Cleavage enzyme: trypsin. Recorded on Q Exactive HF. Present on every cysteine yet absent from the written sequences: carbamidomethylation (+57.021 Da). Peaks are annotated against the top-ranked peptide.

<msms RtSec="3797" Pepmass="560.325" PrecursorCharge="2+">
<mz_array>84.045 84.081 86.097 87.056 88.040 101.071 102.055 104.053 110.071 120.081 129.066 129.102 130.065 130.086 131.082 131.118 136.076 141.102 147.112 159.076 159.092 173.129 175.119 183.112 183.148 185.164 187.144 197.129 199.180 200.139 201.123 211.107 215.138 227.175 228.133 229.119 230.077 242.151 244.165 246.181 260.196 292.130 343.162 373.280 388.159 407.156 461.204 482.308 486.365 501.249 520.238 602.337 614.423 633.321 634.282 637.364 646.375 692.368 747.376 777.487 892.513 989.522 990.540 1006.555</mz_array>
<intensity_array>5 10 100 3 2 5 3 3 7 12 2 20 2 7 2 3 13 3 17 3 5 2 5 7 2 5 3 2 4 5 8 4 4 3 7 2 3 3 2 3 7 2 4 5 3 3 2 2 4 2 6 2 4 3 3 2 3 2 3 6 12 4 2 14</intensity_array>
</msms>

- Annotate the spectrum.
  86.097 = imm(L/I); 129.102 = y(1)-H2O; 147.112 = y(1); 1006.555 = y(8); 136.076 = imm(Y); 892.513 = y(7); 84.081 = imm(K-NH3); 130.086 = y(1)-NH3; 260.196 = y(2); 228.133 = b(2); 777.487 = y(6); 520.238 = internal-DYQL; 373.280 = y(3); 101.071 = imm(Q); 200.139 = a(2); 84.045 = imm(Q-NH3); 199.180 = internal-LL-CO; 989.522 = y(8)-NH3; 343.162 = b(3); 211.107 = b(2)-NH3; 614.423 = y(5); 486.365 = y(4); 634.282 = b(5); 242.151 = internal-QL; 407.156 = internal-DYQ; 87.056 = imm(N); 227.175 = internal-LL; 230.077 = internal-ND; 88.040 = imm(D); 292.130 = internal-YQ

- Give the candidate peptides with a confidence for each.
  #1 INDYQLLLK - 0.99

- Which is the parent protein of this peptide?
  Obscurin (A0A7M7QAM3), residues 1805 to 1813; it is shared, with other genes numbering 7.